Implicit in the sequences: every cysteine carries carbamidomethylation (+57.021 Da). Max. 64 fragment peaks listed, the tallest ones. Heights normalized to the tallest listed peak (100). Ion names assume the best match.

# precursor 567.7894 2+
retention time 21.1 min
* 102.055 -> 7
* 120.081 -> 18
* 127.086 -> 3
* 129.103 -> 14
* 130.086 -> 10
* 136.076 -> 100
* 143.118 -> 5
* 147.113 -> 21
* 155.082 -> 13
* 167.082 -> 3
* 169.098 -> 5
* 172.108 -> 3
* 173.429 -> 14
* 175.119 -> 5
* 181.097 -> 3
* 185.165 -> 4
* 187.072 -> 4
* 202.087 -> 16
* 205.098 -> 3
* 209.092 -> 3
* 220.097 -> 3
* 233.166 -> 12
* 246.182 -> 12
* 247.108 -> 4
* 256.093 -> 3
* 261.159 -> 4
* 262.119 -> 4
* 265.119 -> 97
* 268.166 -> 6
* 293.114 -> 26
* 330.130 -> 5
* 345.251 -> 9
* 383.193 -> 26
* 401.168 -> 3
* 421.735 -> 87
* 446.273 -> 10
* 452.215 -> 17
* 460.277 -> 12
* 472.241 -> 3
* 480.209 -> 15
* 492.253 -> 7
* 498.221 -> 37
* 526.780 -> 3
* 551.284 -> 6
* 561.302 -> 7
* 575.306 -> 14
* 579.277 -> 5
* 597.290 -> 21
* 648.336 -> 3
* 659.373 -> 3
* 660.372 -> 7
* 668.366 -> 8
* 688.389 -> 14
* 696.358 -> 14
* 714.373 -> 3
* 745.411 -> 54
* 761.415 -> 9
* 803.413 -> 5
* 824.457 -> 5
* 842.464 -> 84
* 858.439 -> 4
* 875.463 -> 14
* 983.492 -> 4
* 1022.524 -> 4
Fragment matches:
147.113 → y1 +K
246.182 → y2 +V
345.251 → y3 +V
460.277 → y4 +D
575.306 → y5 +D
688.389 → y6 +L
745.411 → y7 +G
842.464 → y8 +P
421.735 → y8²⁺
293.114 → b2 +YE
129.103 → y1-H2O
130.086 → y1-NH3
824.457 → y8-H2O
265.119 → a2
127.086 → internal-PG-CO
155.082 → internal-PG
268.166 → internal-PGL
330.130 → internal-DDV
383.193 → internal-PGLD
401.168 → internal-GLDD
498.221 → internal-PGLDD
597.290 → internal-PGLDDV
102.055 → immonium E
136.076 → immonium Y
Peptide call: YEPGLDDVVK (confidence 0.99)
Modified residues: none
Chemical formula: C51H79N11O18
Precursor error: +3.3 ppm
Explained intensity: 72%
Cleavage: one end was not made by the enzyme
Stretches of unproven order: Y1-E2

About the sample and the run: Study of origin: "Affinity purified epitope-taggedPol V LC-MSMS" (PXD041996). Derived from Arabidopsis thaliana. Sample details: strain: T87 cell line; material: cultured cells; genotype: stably expressing 3xFLAG-10xHis-NRPE1 and GFP; extract: anti-FLAG affinity purified Pol V complex; medium: JPL3 medium. Digested with trypsin. Acquisition details: instrument Q Exactive, fragmentation HCD.